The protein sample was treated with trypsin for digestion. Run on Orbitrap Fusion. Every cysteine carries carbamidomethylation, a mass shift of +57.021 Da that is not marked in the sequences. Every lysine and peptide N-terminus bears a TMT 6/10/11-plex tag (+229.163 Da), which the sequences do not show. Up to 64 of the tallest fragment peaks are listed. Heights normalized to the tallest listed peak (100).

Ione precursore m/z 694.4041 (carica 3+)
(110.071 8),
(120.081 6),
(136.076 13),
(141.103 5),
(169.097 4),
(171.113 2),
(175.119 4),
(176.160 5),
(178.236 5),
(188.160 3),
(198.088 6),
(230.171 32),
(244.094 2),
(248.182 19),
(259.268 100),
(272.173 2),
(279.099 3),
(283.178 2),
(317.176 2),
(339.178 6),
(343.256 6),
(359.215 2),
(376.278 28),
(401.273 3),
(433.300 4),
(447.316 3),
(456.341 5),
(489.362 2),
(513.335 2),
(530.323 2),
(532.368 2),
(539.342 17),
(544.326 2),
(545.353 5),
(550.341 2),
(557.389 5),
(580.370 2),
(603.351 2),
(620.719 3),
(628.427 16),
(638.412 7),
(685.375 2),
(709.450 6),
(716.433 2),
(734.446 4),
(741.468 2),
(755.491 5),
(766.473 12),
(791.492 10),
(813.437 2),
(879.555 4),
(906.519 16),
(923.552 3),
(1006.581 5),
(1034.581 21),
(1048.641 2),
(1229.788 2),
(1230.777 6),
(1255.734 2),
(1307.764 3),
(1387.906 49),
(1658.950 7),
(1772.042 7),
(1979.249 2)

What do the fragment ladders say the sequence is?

The neutral mass of the precursor (m/z 694.4041, 3+) is 2080.190 Da.

The y ladder begins at 19.018 (water plus a proton) and is read from the C-terminus:
y1 376.278: +357.260 = K(+229.16)
y2 539.342: +163.064 = Y
y3 638.412: +99.070 = V
y4 709.450: +71.038 = A
y5 766.473: +57.023 = G
y6 879.555: +113.082 = L/I
Last y -> MH+ (whole peptide): 1201.64 = an unassigned stretch

b ions read from the N-terminal end; the starting point is a proton (1.007):
b1 343.256: +342.249 = L/I with the terminal +229.16
b2 456.341: +113.085 = L/I
b3 557.389: +101.048 = T
b4 628.427: +71.038 = A
b5 791.492: +163.065 = Y
b6 906.519: +115.027 = D
b7 1034.581: +128.062 = Q

Given the precursor mass, the b ion at 1034.581 and the y ion at 879.555 break bonds that are 168.07 apart: an unassigned stretch

That gives LLTAYDQ{168.07}LGAVYK; these steps do not settle the rest. I and L are not distinguished.

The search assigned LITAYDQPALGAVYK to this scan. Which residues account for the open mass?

PA weighs 168.090, for the gap of 168.07.
The peptide's calculated mass is 2080.197 Da.

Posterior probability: 99%
Fragment annotation: 376.278 y_1, 539.342 y_2, 638.412 y_3, 709.450 y_4, 766.473 y_5, 879.555 y_6, 813.437 y_13++, 343.256 b_1, 456.341 b_2, 557.389 b_3, 628.427 b_4, 791.492 b_5, 906.519 b_6, 1034.581 b_7, 1006.581 a_7, 136.076 immonium Y, 230.171 intact tag